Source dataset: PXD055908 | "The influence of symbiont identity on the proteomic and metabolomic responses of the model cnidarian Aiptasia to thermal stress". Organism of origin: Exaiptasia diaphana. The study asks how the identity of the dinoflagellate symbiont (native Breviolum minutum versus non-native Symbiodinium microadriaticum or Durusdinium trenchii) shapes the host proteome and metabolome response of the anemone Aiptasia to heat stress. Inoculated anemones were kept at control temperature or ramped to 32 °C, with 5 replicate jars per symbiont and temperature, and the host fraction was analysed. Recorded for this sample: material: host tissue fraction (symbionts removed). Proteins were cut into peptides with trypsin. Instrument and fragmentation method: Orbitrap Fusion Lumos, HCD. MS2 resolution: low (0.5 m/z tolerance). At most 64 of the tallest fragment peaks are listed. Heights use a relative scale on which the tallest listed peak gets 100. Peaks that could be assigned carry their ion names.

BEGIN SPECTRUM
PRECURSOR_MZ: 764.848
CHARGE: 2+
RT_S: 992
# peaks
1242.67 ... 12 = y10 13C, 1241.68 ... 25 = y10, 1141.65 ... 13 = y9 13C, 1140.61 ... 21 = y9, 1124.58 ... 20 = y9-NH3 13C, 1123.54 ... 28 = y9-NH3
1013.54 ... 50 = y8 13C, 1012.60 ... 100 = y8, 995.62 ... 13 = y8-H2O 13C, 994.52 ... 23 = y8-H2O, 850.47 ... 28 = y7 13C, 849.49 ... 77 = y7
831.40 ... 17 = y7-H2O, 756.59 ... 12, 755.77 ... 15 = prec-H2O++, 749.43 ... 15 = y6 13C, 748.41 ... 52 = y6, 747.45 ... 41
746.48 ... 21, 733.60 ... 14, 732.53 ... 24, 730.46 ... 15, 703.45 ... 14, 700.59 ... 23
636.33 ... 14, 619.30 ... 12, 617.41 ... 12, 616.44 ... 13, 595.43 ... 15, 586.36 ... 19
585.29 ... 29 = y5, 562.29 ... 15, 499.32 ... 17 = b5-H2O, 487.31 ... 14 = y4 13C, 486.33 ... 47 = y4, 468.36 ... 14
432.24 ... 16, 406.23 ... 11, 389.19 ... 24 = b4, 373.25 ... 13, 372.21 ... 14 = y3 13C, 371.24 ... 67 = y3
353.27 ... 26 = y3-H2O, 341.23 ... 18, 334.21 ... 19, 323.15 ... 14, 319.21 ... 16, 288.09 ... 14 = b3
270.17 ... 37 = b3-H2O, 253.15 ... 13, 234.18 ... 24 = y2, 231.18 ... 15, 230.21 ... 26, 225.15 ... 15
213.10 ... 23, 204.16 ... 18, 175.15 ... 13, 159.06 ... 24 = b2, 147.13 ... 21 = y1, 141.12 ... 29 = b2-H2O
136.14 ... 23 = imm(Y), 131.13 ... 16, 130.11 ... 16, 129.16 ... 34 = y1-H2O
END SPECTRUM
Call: GTETQYTYVDHSK (0.99)
PTMs: none; Chemical formula: C66H97N17O25; Explained intensity: 64%; Order not fixed by the main ion series: G1-T2